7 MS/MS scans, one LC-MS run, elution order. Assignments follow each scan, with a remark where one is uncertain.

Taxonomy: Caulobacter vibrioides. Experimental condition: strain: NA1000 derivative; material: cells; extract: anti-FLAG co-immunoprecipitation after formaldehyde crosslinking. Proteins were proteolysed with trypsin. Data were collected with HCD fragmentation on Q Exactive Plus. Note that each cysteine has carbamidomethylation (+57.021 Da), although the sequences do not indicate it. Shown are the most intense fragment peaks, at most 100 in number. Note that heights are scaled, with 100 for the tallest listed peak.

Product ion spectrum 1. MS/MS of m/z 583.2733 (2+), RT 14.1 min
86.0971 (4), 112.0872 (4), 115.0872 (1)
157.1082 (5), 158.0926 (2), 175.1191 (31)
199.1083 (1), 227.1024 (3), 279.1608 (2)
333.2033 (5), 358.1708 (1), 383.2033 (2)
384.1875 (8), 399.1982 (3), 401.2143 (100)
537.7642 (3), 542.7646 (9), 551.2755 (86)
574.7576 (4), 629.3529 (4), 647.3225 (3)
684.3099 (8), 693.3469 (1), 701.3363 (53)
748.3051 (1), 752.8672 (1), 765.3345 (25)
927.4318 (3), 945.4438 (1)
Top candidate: RGFAAM[Oxidation]DPER [0.60]; alternatively other [0.40]
Precursor neutral mass: 1164.532 Da
Marked peaks: imm R-NH3 at 112.09, y1-H2O at 157.11, y1-NH3 at 158.09, y1 at 175.12, int PE-CO at 199.11, int PE at 227.10, a3 at 333.20, y3-H2O at 383.20, y3-NH3 at 384.19, y3 at 401.21, precursor-CH4SO^2 at 551.28, precursor-NH3^2 at 574.76, b7-CH4SO at 701.34, b7-NH3 at 748.31, b7 at 765.33, b9-CH4SO at 927.43, y9-CH4SO at 945.44

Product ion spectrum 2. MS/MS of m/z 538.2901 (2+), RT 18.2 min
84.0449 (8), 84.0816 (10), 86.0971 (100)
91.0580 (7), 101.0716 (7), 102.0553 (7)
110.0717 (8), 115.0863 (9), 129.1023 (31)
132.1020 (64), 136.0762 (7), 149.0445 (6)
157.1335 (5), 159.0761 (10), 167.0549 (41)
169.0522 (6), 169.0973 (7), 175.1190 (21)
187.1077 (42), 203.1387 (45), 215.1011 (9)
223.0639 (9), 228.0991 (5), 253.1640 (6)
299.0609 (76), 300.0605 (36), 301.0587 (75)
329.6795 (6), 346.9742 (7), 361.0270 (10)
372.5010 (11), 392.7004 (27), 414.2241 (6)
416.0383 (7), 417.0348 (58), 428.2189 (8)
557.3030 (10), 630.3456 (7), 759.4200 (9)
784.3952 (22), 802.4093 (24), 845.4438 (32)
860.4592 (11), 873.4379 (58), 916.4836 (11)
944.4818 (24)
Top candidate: IRTGETGSAAL [0.99]
Calculated mass: 1074.5669 Da
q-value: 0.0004
Organism: Caulobacter vibrioides
Precursor neutral mass: 1074.566 Da
Marked peaks: imm E-H2O at 84.04, imm L/I at 86.10, imm E at 102.06, y1 at 132.10, y2 at 203.14, b2-NH3 at 253.16, b6^2 at 329.68, b8-H2O^2 at 392.70, b9-H2O^2 at 428.22, b5 at 557.30, b8-H2O at 784.40, b8 at 802.41, a9 at 845.44, b9 at 873.44, a10 at 916.48, b10 at 944.48

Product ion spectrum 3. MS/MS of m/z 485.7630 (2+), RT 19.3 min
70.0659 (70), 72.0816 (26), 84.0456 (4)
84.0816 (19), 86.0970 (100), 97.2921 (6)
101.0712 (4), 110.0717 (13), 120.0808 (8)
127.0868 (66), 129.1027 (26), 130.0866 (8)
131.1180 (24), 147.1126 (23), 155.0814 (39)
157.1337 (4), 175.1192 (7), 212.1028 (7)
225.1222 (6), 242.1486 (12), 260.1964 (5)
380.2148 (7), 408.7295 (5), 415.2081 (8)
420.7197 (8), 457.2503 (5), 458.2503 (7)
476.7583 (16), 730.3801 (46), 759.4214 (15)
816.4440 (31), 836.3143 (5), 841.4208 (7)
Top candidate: GPGPESSVLK [0.99]
Calculated mass: 969.5131 Da
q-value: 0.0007
Organism: Caulobacter vibrioides
Precursor neutral mass: 969.511 Da
Marked peaks: imm P at 70.07, imm V at 72.08, imm E-H2O at 84.05, imm K-NH3 at 84.08, imm L/I at 86.10, a2 at 127.09, y1-H2O at 129.10, y1-NH3 at 130.09, y1 at 147.11, b2 at 155.08, b3 at 212.10, y2 at 260.20, y7^2 at 380.21, y8^2 at 408.73, y9^2 at 457.25, precursor-H2O^2 at 476.76, y7 at 759.42, y8 at 816.44

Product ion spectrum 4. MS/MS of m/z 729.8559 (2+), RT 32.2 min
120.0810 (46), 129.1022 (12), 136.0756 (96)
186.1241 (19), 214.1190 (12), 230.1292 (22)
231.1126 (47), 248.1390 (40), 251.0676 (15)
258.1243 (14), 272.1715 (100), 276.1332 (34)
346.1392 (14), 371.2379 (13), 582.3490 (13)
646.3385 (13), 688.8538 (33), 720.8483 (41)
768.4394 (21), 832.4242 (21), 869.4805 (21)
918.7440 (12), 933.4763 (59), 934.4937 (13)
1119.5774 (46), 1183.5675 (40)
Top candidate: KSHIPDGPGYMEK [0.60]; alternatively other [0.40]
Precursor neutral mass: 1457.697 Da
Marked peaks: y1-H2O at 129.10, imm Y at 136.08, precursor-H2O^2 at 720.85, b8 at 832.42, b11 at 1183.57

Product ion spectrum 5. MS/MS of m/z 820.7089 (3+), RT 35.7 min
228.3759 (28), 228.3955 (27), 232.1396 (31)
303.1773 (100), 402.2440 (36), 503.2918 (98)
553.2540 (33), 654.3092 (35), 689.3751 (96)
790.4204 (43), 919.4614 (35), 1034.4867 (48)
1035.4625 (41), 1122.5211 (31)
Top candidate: MNAHVTPDSVTADSDETWTVAGR [0.90]
Calculated mass: 2459.1023 Da
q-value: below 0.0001
Organism: Caulobacter vibrioides
Precursor neutral mass: 2459.105 Da
Marked peaks: y2 at 232.14, y3 at 303.18, y4 at 402.24, y5 at 503.29, b5 at 553.25, y6 at 689.38, y7 at 790.42, y8 at 919.46, y9 at 1034.49, b10-NH3 at 1035.46

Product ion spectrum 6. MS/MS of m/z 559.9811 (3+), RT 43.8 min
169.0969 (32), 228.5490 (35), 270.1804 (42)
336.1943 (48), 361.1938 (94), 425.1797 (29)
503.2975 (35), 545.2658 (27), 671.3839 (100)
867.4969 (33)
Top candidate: GVIVPGNSSPVPALSAGR [0.60]; alternatively other [0.40]
Precursor neutral mass: 1676.921 Da
Marked peaks: int PA at 169.10, b3 at 270.18, y7^2 at 336.19, y5 at 503.30, y7 at 671.38, y9 at 867.50

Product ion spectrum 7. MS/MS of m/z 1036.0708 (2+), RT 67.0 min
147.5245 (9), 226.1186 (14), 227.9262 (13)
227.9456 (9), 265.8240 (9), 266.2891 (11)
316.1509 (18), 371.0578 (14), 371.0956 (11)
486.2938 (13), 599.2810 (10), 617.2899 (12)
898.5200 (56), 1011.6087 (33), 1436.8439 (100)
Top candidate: SLDFTAPQTVLPLTTPELK [0.90]
Calculated mass: 2070.1249 Da
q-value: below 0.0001
Organism: Caulobacter vibrioides
Precursor neutral mass: 2070.127 Da
Marked peaks: int PQ at 226.12, b3 at 316.15, y4 at 486.29, b6-H2O at 617.29, y8 at 898.52, y9 at 1011.61, y13 at 1436.84